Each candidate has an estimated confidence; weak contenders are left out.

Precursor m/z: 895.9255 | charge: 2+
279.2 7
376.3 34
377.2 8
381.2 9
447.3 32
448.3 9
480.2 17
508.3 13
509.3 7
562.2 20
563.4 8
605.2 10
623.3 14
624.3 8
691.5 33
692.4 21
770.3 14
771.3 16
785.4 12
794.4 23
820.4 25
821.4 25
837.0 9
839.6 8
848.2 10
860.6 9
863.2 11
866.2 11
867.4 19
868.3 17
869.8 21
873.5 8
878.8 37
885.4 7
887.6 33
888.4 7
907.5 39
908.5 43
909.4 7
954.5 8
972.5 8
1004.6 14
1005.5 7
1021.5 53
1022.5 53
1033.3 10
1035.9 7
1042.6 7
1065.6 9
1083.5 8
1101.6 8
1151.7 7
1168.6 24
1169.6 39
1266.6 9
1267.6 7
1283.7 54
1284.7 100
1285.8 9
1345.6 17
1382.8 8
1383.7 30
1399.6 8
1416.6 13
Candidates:
#1 GFGFVDFNSEEDAK[TMT6plex] (near certain)
Chemical formula: C78[13C]4H116N17[15N]O27
Share of listed intensity explained: 41%
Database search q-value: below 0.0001
From protein: Nucleolin (NCL, P19338)
Residues: 611-624
Taxon: Homo sapiens
Order not fixed by the main ion series: G1-F4
Marked peaks:
279.2 7 unassigned
376.3 34 y1
377.2 8 y1+i
381.2 9 a4
447.3 32 y2
448.3 9 y2+i
480.2 17 a5
508.3 13 b5
509.3 7 unassigned
562.2 20 y3
563.4 8 y3+i
605.2 10 b6-H2O
623.3 14 b6
624.3 8 unassigned
691.5 33 y4
692.4 21 unassigned
770.3 14 b7
771.3 16 unassigned
785.4 12 unassigned
794.4 23 unassigned
820.4 25 y5
821.4 25 unassigned
837.0 9 unassigned
839.6 8 unassigned
848.2 10 unassigned
860.6 9 unassigned
863.2 11 unassigned
866.2 11 unassigned
867.4 19 y13²⁺ or b8-NH3
868.3 17 unassigned
869.8 21 unassigned
873.5 8 unassigned
878.8 37 unassigned
885.4 7 unassigned
887.6 33 unassigned
888.4 7 unassigned
907.5 39 y6
908.5 43 unassigned
909.4 7 unassigned
954.5 8 b9-NH3
972.5 8 unassigned
1004.6 14 unassigned
1005.5 7 unassigned
1021.5 53 y7
1022.5 53 unassigned
1033.3 10 unassigned
1035.9 7 unassigned
1042.6 7 unassigned
1065.6 9 unassigned
1083.5 8 b10-NH3
1101.6 8 unassigned
1151.7 7 y8-NH3
1168.6 24 y8
1169.6 39 unassigned
1266.6 9 y9-NH3
1267.6 7 y9-NH3+i
1283.7 54 y9
1284.7 100 unassigned
1285.8 9 unassigned
1345.6 17 unassigned
1382.8 8 y10
1383.7 30 unassigned
1399.6 8 unassigned
1416.6 13 unassigned

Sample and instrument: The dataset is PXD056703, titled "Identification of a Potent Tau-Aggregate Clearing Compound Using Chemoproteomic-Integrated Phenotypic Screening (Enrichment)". The sample originates from Homo sapiens. Experimental condition: strain: SH-SY5Y; material: cell lysate; extract: streptavidin enrichment of probe-labelled proteins. The protease used was trypsin. Instrument: Orbitrap Fusion Lumos; fragmentation: CID. Fragment m/z values are accurate only to about 0.5.